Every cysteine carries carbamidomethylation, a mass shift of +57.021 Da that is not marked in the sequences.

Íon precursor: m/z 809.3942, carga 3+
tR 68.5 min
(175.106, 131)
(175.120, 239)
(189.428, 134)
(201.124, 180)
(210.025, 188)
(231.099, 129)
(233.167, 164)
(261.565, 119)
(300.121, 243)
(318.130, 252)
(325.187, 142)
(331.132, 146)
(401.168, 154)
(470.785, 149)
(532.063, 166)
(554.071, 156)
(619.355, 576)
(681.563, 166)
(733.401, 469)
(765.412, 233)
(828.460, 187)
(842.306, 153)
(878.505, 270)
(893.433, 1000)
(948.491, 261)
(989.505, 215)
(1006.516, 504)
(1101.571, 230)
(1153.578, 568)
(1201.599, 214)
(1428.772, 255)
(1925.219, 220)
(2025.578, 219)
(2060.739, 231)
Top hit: TTDITEDTPWIFICNPYIAR
Certainty: good, 90%
PTMs: only the fixed ones; Elemental formula: C110H164N26O34S; Calculated monoisotopic mass: 2425.1624 Da; Precursor mass error: -0.7 ppm; Backbone bonds with an ion: 7 of 19; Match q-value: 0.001; Source protein: DUF1917 domain-containing protein (FUG_LOCUS356376, A0A2H3GFC1); Residues: 83-102; Observed mass: 2425.161 Da
Interpreted peaks: a2 = 175.106 | y1 = 175.120 | int. TE = 231.099 | b3-H2O = 300.121 | b3 = 318.130 | y5 = 619.355 | y6 = 733.401 | y7 = 893.433 | y8 = 1006.516 | y9 = 1153.578

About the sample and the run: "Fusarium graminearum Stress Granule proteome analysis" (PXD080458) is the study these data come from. Taxon: Fusarium graminearum. Experimental condition: extract: stress granule-enriched fraction. Protease for the digest: trypsin. For these measurements the instrument was Q Exactive.